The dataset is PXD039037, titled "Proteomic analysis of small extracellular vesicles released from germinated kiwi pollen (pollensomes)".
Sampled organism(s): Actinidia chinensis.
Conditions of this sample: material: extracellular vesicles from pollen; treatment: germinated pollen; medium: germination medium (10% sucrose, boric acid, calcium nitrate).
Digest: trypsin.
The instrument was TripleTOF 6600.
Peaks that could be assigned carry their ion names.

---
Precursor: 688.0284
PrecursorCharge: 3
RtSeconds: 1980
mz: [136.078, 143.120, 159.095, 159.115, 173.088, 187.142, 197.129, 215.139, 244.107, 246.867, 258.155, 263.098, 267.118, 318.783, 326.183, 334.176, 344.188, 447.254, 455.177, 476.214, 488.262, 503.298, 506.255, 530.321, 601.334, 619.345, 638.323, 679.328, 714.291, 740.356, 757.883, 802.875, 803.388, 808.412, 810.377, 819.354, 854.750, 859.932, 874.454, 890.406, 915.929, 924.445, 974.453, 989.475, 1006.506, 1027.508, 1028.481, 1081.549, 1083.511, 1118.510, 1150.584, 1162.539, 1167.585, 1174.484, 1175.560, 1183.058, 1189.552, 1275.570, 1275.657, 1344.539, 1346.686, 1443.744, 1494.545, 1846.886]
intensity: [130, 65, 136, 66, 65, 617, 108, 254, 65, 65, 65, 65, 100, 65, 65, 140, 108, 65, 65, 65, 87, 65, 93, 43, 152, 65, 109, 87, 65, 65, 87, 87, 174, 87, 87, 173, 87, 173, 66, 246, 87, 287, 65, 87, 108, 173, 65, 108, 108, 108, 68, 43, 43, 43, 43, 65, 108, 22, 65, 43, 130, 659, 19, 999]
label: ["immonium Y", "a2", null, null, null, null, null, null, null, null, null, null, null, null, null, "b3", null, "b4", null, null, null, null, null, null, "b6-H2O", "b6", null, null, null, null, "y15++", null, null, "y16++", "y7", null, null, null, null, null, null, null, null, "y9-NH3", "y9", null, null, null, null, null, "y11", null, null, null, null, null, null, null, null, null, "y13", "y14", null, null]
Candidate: LGYLTAPPVGSPVAPHGDWK (good, 90%)
Error: -2.4 ppm | Bonds covered: 8 of 19 | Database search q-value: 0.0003 | Order not fixed by the main ion series: L1-Y3, P8-V9, G10-S11, P12-V13, A14-K20